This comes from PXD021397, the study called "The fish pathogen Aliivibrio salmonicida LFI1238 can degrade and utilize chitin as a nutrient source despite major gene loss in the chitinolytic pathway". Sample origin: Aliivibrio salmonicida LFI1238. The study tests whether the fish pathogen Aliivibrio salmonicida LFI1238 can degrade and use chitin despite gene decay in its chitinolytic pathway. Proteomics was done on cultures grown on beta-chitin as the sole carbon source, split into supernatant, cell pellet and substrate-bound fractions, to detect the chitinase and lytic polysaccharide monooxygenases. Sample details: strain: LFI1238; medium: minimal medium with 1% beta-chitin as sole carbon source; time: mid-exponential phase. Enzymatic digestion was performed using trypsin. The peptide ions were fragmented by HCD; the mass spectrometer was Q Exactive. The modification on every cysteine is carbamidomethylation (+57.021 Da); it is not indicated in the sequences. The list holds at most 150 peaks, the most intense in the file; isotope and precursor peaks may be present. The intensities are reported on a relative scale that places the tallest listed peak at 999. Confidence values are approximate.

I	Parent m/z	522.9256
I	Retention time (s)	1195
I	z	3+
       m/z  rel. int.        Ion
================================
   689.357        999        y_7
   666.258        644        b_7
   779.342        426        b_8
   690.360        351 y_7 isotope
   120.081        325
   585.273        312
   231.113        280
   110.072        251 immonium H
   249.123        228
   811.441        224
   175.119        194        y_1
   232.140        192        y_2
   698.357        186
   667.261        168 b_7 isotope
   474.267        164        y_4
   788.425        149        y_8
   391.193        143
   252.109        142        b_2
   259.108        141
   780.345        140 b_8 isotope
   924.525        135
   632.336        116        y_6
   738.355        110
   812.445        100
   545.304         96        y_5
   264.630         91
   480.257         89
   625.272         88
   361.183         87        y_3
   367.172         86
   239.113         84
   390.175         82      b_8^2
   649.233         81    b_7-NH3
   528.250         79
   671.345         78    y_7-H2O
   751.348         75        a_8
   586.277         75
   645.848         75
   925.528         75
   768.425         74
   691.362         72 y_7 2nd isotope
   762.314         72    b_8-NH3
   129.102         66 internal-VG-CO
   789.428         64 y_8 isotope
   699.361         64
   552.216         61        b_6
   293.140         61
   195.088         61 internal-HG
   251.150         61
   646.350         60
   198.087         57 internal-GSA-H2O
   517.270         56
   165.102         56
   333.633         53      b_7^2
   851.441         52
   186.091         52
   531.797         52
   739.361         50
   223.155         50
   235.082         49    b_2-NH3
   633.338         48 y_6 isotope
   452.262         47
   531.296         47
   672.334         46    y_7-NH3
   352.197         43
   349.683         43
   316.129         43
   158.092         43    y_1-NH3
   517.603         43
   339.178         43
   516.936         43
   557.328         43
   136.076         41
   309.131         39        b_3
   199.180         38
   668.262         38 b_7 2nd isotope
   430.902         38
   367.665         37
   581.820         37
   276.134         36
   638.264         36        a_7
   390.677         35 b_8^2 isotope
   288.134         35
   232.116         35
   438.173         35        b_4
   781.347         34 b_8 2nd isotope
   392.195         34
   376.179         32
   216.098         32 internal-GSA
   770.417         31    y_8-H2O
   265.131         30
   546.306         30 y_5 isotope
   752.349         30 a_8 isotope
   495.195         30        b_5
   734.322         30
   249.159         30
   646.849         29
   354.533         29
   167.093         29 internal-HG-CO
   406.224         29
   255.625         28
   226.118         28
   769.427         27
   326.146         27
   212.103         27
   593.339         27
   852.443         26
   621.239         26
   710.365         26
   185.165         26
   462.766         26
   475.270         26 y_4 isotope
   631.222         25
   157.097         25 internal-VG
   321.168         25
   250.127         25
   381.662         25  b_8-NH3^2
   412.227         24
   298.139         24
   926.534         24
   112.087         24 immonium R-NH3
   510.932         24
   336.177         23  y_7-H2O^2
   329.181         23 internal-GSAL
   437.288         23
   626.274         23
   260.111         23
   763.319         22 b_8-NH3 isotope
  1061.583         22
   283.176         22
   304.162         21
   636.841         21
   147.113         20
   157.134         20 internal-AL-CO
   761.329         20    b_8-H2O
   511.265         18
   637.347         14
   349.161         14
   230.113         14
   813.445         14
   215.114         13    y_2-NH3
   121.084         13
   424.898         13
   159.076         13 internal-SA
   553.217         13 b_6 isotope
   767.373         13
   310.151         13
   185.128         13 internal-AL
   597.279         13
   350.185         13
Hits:
1) NHGEGGNLVGSALEGR 99%
Modifications: none
Chemical formula: C63H103N23O24
Calculated mass: 1565.7546 Da
Mass error: +0.2 ppm
Matched intensity: 52%
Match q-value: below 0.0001
Likely interfering peptide: EFGATHIIIGHSER (3+), giving 304.162 is y_2; 391.193 is y_3; 528.250 is y_4; 585.273 is y_5; 698.357 is y_6; 811.441 is y_7; 924.525 is y_8; 1061.583 is y_9